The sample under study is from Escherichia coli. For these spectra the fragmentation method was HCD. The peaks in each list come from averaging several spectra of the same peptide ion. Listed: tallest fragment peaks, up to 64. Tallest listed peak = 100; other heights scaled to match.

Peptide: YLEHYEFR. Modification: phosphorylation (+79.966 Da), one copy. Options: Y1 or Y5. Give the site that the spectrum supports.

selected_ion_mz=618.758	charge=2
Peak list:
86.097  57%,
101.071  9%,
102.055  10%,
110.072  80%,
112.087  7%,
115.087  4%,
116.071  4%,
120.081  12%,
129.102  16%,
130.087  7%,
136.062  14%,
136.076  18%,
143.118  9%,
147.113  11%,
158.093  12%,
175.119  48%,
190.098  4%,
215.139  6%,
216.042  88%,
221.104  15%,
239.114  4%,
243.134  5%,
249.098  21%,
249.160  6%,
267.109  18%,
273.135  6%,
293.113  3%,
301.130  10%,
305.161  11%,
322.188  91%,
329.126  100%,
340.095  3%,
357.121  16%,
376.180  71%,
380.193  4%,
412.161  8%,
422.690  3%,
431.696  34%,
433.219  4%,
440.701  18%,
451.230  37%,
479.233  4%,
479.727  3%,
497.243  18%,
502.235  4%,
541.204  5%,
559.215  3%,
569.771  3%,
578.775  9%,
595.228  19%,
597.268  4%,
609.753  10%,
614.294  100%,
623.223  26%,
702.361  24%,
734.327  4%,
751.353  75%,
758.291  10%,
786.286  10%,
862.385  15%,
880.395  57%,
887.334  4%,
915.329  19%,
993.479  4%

Site = Y1; peptide = Y(+79.97)LEHYEFR. Take y5^2 at 376.180, y4 at 614.294 and y5 at 751.353: this evidence fits Y1 and not Y5.

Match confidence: secure, 99%
Peak assignments:
imm(L/I)	86.097
imm(E)	102.055
imm(H)	110.072
imm(R-NH3)	112.087
imm(F)	120.081
imm(Y)	136.076
y1-NH3	158.093
y1	175.119
LE-CO internal	215.139
a1	216.042
EH-CO internal	239.114
LE internal	243.134
EH-H2O internal	249.098
EH internal	267.109
HY-CO internal	273.135
YE internal	293.113
HY internal	301.130
y2-NH3	305.161
y2	322.188
a2	329.126
b2	357.121
y5^2	376.180
LEH internal	380.193
y6-H2O^2	431.696
y3-H2O	433.219
y6^2	440.701
y3	451.230
y7^2	497.243
EHYE internal	559.215
parent-H3PO4^2	569.771
a4	595.228
y4-NH3	597.268
parent-H2O^2	609.753
y4	614.294
b4	623.223
y5-NH3	734.327
y5	751.353
a5	758.291
b5	786.286
y6-H2O	862.385
y6	880.395
a6	887.334
b6	915.329
y7	993.479